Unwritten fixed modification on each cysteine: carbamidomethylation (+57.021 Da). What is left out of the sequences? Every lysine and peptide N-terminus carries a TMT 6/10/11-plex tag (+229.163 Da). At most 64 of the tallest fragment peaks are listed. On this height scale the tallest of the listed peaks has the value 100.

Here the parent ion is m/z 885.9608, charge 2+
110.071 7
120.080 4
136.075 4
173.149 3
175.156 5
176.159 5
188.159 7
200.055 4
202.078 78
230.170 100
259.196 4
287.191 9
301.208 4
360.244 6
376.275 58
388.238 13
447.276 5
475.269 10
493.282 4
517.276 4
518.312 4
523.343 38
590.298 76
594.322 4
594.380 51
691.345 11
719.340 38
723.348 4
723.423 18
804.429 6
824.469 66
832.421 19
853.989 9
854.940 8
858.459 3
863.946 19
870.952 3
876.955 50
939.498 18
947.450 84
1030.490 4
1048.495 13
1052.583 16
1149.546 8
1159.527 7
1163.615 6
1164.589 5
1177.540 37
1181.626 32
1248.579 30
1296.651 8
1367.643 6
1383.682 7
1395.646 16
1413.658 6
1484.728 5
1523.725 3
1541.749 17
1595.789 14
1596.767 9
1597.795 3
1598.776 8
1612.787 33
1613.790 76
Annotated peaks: 120.080 [F immonium], 230.170 [whole tag], 259.196 [a(1)], 287.191 [b(1)], 360.244 [a(2)], 376.275 [y(1)], 388.238 [b(2)], 447.276 [a(3)], 475.269 [b(3)], 523.343 [y(2)], 590.298 [b(4)], 594.380 [y(3)], 691.345 [a(5)], 719.340 [b(5)], 723.423 [y(4)], 804.429 [a(6)], 824.469 [y(5)], 832.421 [b(6)], 876.955 [prec-H2O 2+], 939.498 [y(6)], 947.450 [b(7)], 1030.490 [b(8)-H2O], 1048.495 [b(8)], 1052.583 [y(7)], 1149.546 [a(9)], 1159.527 [b(9)-H2O], 1163.615 [y(8)-H2O], 1164.589 [y(8)-NH3], 1177.540 [b(9)], 1181.626 [y(8)], 1248.579 [b(10)], 1296.651 [y(9)], 1367.643 [a(11)], 1383.682 [y(10)], 1395.646 [b(11)], 1484.728 [y(11)]
Call: GTSDELDTEAFK
Probability: 0.99
PTMs: only the fixed ones
Molecular formula: C71[13C]8H125N15[15N]2O28
Calculated mass: 1769.9089 Da
Explained intensity: 72%
Precursor neutral mass: 1769.907 Da
Order not shown by the fragments: none

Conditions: The biological material was derived from Chryseobacterium sp. P567. The sample: strain: WX1; material: cells; time: 24 h; medium: doxycycline degradation medium. Proteolytic enzyme: trypsin. Instrument: Orbitrap Exploris 480 (fragmentation by HCD).